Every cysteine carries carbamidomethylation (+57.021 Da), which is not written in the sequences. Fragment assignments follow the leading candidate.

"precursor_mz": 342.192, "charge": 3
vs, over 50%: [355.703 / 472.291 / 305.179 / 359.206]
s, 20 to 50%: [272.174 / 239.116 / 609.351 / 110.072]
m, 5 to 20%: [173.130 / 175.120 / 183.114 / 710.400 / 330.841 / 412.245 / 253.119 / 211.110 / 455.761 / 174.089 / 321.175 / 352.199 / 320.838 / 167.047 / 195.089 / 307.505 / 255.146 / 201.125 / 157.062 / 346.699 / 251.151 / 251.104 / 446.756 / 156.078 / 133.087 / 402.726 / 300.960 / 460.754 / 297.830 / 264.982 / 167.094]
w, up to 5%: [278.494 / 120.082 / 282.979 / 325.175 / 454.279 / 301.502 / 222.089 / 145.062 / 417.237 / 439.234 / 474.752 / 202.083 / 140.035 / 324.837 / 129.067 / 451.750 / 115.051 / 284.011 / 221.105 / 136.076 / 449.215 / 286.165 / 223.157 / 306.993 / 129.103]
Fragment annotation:
mz,ion
175.120,y1 +R
272.174,y2 +P
359.206,y3 +S
472.291,y4 +I
609.351,y5 +H
305.179,y5++
710.400,y6 +T
355.703,y6++
412.245,y7++ +L
455.761,y8++ +S
202.083,b2 +NS
255.146,y2-NH3
454.279,y4-H2O
346.699,y6-H2O++
446.756,y8-H2O++
325.175,b6-NH3++
174.089,a2
173.130,int SL-CO
183.114,int SL-H2O
201.125,int SL
221.105,int TH-H2O
223.157,int HI-CO
239.116,int TH
251.151,int HI
352.199,int LTH
439.234,int SLTH
110.072,imm. H
Proposed peptide: NSLTHISPR 99%
Modifications: none | Elemental formula: C43H73N15O14 | Bonds covered: 8 of 8 | Protein's organism: Homo sapiens | Stretches of unproven order: none

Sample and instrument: The origin of the sample is Homo sapiens. The proteins were cleaved with trypsin. Fragmentation: HCD.